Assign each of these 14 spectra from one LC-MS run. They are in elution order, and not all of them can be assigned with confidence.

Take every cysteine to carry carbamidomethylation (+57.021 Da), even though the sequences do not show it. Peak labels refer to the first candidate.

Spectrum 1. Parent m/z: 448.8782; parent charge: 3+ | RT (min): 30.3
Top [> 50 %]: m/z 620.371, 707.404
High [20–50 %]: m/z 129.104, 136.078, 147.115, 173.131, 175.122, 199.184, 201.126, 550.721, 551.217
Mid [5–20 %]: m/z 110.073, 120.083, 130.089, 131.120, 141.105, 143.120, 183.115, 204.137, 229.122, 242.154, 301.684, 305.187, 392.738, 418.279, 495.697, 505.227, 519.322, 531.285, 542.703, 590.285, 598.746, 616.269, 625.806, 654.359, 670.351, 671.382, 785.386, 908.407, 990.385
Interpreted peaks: y1-17 at 130.089, Y immonium at 136.078, y1 at 147.115, a2 at 201.126, b2 at 229.122
Best match: EVNTTDPDYYK, probability 60%

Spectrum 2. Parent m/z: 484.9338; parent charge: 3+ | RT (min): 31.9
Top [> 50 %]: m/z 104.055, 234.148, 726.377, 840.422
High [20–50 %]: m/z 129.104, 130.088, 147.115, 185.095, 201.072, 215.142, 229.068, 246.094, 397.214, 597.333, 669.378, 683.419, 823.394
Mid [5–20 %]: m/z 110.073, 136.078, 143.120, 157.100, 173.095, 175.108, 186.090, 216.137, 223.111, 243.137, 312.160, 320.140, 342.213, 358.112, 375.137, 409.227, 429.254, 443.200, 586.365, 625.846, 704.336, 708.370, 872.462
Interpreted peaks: M immonium at 104.055, H immonium at 110.073, a2 at 175.108, b2-18 at 185.095, y11^2 at 625.846, y6 at 669.378
Best match: TTAIIM(ox)HPSPVNR, probability 60%

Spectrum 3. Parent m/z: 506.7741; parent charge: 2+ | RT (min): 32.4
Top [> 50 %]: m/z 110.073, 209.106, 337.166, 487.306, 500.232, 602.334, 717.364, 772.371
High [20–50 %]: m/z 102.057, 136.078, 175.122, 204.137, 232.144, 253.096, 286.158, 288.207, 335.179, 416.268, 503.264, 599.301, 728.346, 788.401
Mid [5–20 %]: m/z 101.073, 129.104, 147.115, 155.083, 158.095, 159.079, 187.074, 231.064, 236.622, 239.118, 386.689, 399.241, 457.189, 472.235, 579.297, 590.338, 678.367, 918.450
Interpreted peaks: H immonium at 110.073, y1-18 at 129.104, y1 at 147.115, y2 at 204.137, b2 at 253.096, y3 at 335.179, b6 at 579.297, y6 at 590.338, b7 at 678.367
Best match: HDAVGVVMGK, probability 99%
Formula: C43H73N13O13S; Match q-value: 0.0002; Residues the ladder does not order: H1-D2, A3-V4, G5-V6
Likely interfering peptide: AHQYVEADDAQLR, 3+, precursor 505.92. Ions: y1 at 175.122, b2 at 209.106, y2 at 288.207, b3 at 337.166, y3 at 416.268, y4 at 487.306, b4 at 500.232, b5 at 599.301, y5 at 602.334, y6 at 717.364, b6 at 728.346, y7 at 788.401

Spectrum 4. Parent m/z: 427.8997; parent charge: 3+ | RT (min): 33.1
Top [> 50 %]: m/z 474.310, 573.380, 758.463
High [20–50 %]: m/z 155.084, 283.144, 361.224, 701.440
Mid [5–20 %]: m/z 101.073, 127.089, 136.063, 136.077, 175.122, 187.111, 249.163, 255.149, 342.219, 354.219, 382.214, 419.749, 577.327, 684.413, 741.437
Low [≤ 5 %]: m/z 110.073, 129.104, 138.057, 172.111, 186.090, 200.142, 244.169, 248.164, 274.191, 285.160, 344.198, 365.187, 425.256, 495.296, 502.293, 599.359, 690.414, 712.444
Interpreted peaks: H immonium at 110.073, a2 at 187.111, y2 at 244.169, y8^2 at 425.256, y6 at 599.359, y7 at 712.444
Best match: DVAM(ox)HIAAVNPK, probability 90%
Formula: C55H92N16O17S; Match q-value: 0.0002; Residues the ladder does not order: D1-M4, A7-N10, P11-K12

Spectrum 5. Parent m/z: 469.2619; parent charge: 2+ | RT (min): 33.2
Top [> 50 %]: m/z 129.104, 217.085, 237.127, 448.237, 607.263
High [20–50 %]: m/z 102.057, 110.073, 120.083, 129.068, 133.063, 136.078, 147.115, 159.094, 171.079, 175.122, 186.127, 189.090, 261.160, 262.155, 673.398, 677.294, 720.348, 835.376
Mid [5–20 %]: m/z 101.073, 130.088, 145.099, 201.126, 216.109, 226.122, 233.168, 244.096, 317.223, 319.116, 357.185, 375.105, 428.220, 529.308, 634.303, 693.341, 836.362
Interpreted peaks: y1-17 at 130.088, Y immonium at 136.078, y1 at 147.115, a2 at 237.127, y3 at 317.223, y6 at 673.398
Best match: TYNEIAVK, probability 90%
Formula: C42H68N10O14; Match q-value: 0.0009; Residues the ladder does not order: T1-Y2, N3-I5, A6-V7

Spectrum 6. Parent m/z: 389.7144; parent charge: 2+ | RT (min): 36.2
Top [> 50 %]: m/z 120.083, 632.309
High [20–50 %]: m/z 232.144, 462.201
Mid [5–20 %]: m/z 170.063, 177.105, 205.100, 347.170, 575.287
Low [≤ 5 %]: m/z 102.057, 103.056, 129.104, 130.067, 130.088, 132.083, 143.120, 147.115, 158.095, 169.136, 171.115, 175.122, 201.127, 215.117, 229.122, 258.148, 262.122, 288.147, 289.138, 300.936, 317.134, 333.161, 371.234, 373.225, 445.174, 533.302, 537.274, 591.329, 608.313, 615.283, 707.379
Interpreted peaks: F immonium at 120.083, y1-17 at 130.088, y1 at 147.115, y4 at 537.274, b6-17 at 615.283, b6 at 632.309, y6 at 707.379
Best match: AGLDQFK, probability 70%

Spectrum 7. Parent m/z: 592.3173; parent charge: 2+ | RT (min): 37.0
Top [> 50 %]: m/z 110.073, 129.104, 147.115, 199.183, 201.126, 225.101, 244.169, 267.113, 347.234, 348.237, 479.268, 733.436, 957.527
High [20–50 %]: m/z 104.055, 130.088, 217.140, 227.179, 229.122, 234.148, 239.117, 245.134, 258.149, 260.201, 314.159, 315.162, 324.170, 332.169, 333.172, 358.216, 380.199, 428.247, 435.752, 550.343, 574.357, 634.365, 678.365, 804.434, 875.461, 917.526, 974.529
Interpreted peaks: M immonium at 104.055, H immonium at 110.073, y1-18 at 129.104, y1-17 at 130.088, y1 at 147.115, a2 at 239.117, y2-18 at 258.149, b2 at 267.113, b3 at 380.199, b6 at 678.365, y7 at 804.434, y8 at 917.526
Best match: HEIIANMVEK, probability 90%
Formula: C51H86N14O16S; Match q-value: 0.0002; Residues the ladder does not order: H1-E2, I4-N6, M7-E9

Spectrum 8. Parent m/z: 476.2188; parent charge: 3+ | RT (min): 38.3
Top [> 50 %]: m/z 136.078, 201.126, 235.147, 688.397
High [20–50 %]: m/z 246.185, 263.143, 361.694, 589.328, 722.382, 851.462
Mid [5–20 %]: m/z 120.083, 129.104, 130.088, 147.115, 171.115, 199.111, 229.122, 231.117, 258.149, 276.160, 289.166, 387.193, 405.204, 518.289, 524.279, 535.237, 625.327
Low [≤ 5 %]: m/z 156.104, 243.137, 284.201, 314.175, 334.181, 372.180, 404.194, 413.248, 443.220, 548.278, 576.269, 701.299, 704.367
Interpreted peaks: F immonium at 120.083, y1-17 at 130.088, y1 at 147.115, y5 at 704.367
Best match: EFQGNM(ox)FHLCK, probability 55%

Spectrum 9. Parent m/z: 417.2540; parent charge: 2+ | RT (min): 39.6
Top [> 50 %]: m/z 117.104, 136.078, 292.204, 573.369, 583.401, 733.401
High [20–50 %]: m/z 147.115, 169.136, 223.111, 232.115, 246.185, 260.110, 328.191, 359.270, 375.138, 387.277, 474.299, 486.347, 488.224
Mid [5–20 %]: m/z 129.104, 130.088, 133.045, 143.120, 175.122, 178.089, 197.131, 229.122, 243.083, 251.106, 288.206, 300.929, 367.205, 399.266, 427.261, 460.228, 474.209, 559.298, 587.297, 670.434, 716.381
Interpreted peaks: Y immonium at 136.078, y1 at 175.122, a2 at 223.111, b2 at 251.106, y2 at 288.206, y5^2 at 292.204, y3 at 387.277, y4 at 486.347, y5 at 583.401, y6 at 670.434
Best match: YSPVVLR, probability 99%
Formula: C39H64N10O10; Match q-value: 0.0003; Residues the ladder does not order: none
Likely interfering peptide: VCVDLVK, 2+, precursor 416.74. Ions: y1 at 147.115, y2 at 246.185, b2 at 260.110, y3 at 359.270, b4 at 474.209, y4 at 474.299, y5 at 573.369, b5 at 587.297, y6 at 733.401

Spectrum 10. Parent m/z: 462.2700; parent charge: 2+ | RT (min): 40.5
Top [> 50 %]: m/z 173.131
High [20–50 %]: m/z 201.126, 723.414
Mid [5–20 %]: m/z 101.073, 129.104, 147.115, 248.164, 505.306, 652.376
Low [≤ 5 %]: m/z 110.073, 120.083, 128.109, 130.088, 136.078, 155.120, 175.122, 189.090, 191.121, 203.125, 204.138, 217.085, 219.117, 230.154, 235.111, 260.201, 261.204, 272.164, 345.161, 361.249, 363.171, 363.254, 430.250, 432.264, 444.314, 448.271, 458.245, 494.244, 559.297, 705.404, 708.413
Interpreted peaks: F immonium at 120.083, y1-18 at 129.104, y1-17 at 130.088, y1 at 147.115, a2 at 173.131, internal-AF-28 at 191.121, b2 at 201.126, internal-AF at 219.117, y2-18 at 230.154, y2 at 248.164, b3 at 272.164, y3 at 361.249, internal-AFGS at 363.171, b5-18 at 458.245, y5 at 505.306, y6 at 652.376, y7-18 at 705.404, y7 at 723.414
Best match: TVAFGSITK, probability 99%
Formula: C42H70N10O13; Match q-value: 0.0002; Residues the ladder does not order: T1-V2, G5-S6

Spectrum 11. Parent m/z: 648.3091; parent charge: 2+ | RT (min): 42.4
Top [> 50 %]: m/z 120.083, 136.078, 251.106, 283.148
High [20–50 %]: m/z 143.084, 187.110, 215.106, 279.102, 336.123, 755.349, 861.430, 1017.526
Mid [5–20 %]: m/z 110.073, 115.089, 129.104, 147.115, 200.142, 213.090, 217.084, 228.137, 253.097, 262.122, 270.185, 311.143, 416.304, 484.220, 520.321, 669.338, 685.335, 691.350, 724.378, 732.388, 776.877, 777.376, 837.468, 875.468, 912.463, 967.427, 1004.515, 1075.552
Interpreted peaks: y1-18 at 129.104, Y immonium at 136.078, y1 at 147.115, a2 at 251.106, b2 at 279.102, b3 at 336.123, y6 at 732.388, y7 at 861.430, y9 at 1017.526
Best match: DYGVEVEEEVK, probability 90%
Formula: C56H86N12O23; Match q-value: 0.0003; Residues the ladder does not order: D1-Y2, V6-V10

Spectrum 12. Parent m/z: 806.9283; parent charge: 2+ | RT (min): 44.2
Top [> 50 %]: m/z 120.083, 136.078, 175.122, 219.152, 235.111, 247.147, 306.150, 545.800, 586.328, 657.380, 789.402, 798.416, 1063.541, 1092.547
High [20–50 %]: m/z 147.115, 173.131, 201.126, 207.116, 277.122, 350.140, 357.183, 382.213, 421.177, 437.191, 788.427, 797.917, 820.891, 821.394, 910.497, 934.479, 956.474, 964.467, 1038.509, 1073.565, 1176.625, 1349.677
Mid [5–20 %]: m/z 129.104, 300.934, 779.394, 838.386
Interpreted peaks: F immonium at 120.083, Y immonium at 136.078, internal-SI-28 at 173.131, y1 at 175.122, internal-SI at 201.126, a2 at 219.152, b2 at 247.147, internal-FE at 277.122, y9^2 at 545.800, y6 at 657.380, precursor-18^2 at 797.917, precursor-17^2 at 798.416, y8-17 at 910.497, b7 at 956.474, y9-17 at 1073.565, y11-17 at 1349.677
Best match: FVFEYNRPQSIGR, probability 90%
Formula: C74H109N21O20; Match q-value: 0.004; Residues the ladder does not order: F1-V2, F3-E4, Y5-R7, P8-G12
Likely interfering peptide: YAAMIVENSESGITK, 2+, precursor 806.91. Ions: y1 at 147.115, b2 at 235.111, b3 at 306.150, b4 at 437.191, y9 at 964.467, y10 at 1063.541, y11 at 1176.625

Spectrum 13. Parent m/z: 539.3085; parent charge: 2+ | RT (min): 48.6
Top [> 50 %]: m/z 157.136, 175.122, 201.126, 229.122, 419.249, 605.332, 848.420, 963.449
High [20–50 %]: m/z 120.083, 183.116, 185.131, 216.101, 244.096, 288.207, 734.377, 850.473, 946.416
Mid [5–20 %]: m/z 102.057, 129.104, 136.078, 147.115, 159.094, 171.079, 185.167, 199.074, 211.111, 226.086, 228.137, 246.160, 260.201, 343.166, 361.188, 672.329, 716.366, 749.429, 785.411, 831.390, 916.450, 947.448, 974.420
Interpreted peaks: F immonium at 120.083, y1-18 at 129.104, y1 at 147.115, b2-17 at 211.111, b2 at 228.137, y2 at 260.201, y6 at 749.429, y7 at 850.473
Best match: LNTDNFILK, probability 90%
Formula: C49H80N12O15; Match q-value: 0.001; Residues the ladder does not order: L1-N2, D4-I7
Likely interfering peptide: LDNEWMIR, 2+, precursor 538.77. Ions: y1 at 175.122, b2 at 229.122, y2 at 288.207, b3 at 343.166, y3 at 419.249, y4 at 605.332, y5 at 734.377, y6 at 848.420, y7 at 963.449

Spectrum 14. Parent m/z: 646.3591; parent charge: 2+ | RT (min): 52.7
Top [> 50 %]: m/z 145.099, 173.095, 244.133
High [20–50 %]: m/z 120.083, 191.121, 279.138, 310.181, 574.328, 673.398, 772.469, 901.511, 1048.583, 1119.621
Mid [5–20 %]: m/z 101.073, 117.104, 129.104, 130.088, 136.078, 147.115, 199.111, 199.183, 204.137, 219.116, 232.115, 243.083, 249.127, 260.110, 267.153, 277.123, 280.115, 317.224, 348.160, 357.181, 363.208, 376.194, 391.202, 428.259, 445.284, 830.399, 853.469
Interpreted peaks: Q immonium at 101.073, F immonium at 120.083, y1-18 at 129.104, y1-17 at 130.088, a2 at 145.099, y1 at 147.115, b2 at 173.095, internal-AF-28 at 191.121, y2 at 204.137, internal-AF at 219.116, b3 at 244.133, internal-FE-28 at 249.127, internal-FE at 277.123, y3 at 317.224, internal-AFE at 348.160, internal-VEQ at 357.181, a4 at 363.208, internal-FEV at 376.194, b4 at 391.202, y4-17 at 428.259, y4 at 445.284, y5 at 574.328, y6 at 673.398, y7 at 772.469, y8 at 901.511, y9 at 1048.583, y10 at 1119.621
Best match: TAAFEVVEQLGK, probability 99%
Formula: C58H94N14O19; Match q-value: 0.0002; Residues the ladder does not order: T1-A2

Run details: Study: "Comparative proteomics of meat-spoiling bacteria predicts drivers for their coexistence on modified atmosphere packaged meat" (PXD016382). Sample details: material: bacterial cells; medium: meat simulation medium; time: exponential growth phase. Proteins were subjected to digestion with trypsin. Instrument and fragmentation method: Q Exactive HF-X, HCD.